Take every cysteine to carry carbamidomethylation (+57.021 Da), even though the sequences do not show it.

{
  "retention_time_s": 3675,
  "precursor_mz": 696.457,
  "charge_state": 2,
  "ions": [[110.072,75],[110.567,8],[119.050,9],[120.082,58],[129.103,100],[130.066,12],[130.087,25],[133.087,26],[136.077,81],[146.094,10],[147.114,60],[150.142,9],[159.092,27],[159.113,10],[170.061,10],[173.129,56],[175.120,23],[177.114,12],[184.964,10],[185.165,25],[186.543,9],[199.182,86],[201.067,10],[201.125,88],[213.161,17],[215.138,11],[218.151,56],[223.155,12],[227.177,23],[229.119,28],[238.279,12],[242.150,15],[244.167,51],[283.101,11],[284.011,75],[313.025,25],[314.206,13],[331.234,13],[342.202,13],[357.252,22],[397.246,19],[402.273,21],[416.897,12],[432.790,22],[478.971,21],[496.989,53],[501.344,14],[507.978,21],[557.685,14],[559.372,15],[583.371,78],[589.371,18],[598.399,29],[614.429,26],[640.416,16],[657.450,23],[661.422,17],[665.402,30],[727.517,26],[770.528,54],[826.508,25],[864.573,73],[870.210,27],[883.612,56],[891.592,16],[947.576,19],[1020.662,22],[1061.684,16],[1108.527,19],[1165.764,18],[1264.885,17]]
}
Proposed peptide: LLSTLHLLVALAK (prob. 0.99)
Molecular formula: C66H118N16O16 | Calculated mass: 1390.8912 Da | Cleavages seen: 10 of 12 | From protein: Gamma-parvin (PARVG, Q9HBI0) | Residues: 136-148 | Species: Homo sapiens | Order taken from the database: T4-L5
Peak labels:
ion	m/z
imm. H	110.072
y1-H2O	129.103
y1-NH3	130.087
y1	147.114
a2	199.182
y2-NH3	201.125
y2	218.151
b2	227.177
b3	314.206
y3	331.234
b4-H2O	397.246
y4	402.273
y8(2+)	432.790
y5	501.344
y11(2+)	583.371
y6	614.429
b6	665.402
y7	727.517
y8	864.573
b10	1061.684

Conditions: Sampled organism(s): Homo sapiens. Fragmentation used: HCD.